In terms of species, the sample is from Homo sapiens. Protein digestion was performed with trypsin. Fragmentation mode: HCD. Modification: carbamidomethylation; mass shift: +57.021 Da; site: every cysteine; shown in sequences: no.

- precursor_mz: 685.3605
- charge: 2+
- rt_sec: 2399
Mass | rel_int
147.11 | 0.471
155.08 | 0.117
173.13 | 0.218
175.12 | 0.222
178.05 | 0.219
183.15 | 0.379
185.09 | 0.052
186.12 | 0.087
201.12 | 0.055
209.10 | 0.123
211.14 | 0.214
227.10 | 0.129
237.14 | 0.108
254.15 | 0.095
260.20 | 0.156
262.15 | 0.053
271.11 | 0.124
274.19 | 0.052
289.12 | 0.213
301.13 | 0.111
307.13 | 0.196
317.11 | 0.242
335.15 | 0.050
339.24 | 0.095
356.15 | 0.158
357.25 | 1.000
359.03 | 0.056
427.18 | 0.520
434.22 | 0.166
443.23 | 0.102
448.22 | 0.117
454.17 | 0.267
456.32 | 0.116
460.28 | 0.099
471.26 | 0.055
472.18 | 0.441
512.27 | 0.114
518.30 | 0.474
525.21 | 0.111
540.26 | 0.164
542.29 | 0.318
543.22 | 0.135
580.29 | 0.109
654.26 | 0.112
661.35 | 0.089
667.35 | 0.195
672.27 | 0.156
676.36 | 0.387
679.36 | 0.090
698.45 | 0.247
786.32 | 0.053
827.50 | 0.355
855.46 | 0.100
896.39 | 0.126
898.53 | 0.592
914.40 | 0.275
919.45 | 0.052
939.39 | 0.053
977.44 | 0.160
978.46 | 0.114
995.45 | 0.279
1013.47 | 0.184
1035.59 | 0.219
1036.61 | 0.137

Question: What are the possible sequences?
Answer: [Acetyl]-EYHAEGGKVPIK [almost certain, 99%]

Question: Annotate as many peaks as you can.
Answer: 147.11 y1, 260.20 y2, 357.25 y3, 456.32 y4, 698.45 y7, 827.50 y8, 898.53 y9, 1035.59 y10, 518.30 y10++, 472.18 b3, 543.22 b4, 672.27 b5, 914.40 b8, 1013.47 b9, 339.24 y3-H2O, 317.11 b2-H2O, 454.17 b3-H2O, 525.21 b4-H2O, 896.39 b8-H2O, 995.45 b9-H2O, 307.13 a2, 676.36 p-H2O++, 183.15 int(PI-CO), 186.12 int(GK), 209.10 int(HA), 211.14 int(PI), 301.13 int(YH)